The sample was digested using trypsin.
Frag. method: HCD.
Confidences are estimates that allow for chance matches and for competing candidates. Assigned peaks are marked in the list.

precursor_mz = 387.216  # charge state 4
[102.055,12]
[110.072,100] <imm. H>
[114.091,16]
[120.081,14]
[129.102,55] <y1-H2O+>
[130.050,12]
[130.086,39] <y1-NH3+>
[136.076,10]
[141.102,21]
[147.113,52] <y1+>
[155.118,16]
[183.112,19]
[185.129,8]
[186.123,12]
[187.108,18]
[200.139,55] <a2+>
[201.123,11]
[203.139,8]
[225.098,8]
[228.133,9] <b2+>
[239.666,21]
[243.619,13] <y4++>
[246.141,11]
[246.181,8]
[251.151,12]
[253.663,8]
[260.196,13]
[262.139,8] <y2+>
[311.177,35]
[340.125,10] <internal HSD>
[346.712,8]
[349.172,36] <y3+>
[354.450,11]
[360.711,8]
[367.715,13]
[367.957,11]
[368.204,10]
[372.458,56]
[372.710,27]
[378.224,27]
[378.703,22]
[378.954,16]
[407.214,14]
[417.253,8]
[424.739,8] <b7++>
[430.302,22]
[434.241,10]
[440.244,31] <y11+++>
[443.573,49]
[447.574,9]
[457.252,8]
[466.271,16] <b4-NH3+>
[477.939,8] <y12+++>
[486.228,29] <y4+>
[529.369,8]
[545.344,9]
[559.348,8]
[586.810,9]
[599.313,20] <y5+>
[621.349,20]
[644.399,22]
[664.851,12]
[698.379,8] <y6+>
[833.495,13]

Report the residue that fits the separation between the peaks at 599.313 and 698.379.
The spacing of 99.066 matches valine (V), whose residue mass is 99.068.

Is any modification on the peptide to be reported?
No, there is none to report.

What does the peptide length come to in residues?
Residue count: 13.

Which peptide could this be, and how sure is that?
NIVRLHDVLHSDK, 99%

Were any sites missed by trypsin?
1 altogether: after R4.

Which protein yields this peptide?
Cyclin-dependent kinase 5 (CDK5, Q00535), residues 62 to 74.